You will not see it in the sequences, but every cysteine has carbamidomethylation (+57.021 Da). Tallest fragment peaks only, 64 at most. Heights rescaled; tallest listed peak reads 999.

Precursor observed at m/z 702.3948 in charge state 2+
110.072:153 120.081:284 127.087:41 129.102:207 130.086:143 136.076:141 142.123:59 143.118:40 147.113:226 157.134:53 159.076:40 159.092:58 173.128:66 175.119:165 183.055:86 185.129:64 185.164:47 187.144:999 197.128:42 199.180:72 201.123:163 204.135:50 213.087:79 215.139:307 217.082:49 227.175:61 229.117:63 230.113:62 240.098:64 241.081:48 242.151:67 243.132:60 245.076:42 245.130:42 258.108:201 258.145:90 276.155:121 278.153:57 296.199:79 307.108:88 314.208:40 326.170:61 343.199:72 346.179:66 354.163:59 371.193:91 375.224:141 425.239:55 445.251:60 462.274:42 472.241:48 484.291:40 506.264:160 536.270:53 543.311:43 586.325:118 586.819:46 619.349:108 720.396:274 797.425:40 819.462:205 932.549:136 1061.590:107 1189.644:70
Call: TLQELVTLMVEK [0.99]
Elemental formula: C62H110N14O20S | Mass error: +0.6 ppm | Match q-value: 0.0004 | Observed mass: 1402.775 Da | Residues the ladder does not order: T1-L2
Annotated peaks:
- y1+, 147.113
- y2+, 276.155
- y3+, 375.224
- y4+, 506.264
- y5+, 619.349
- y6+, 720.396
- y7+, 819.462
- y8+, 932.549
- y9+, 1061.590
- y10+, 1189.644
- b2+, 215.139
- b3+, 343.199
- b4+, 472.241
- y1-H2O+, 129.102
- y1-NH3+, 130.086
- y2-H2O+, 258.145
- y10-H2O++, 586.325
- y10-NH3++, 586.819
- b2-H2O+, 197.128
- b3-NH3+, 326.170
- a2+, 187.144
- int. VT-CO, 173.128
- int. VT, 201.123
- int. VE, 229.117
- int. QE-CO, 230.113
- int. QE-H2O, 240.098
- int. LQ, 242.151
- int. EL, 243.132
- int. LM, 245.130
- int. QE, 258.108
- int. LVT-H2O, 296.199
- int. LVT, 314.208
- int. TLM, 346.179
- int. LQE, 371.193
- int. VTLM, 445.251

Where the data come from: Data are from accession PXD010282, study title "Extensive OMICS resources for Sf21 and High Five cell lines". The study's record names Spodoptera frugiperda and Trichoplusia ni. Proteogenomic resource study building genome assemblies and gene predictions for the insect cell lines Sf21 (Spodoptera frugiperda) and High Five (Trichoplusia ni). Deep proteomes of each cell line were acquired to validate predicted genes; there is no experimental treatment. Recorded for this sample: strain: Sf21; material: cells; extract: tryptic peptides, high pH reversed-phase prefractionated; method: MaxQuant Andromeda peak list, HCD FTMS. The proteins underwent trypsin digestion. Fragment peaks have been charge-reduced to 1+ wherever their charge could be determined.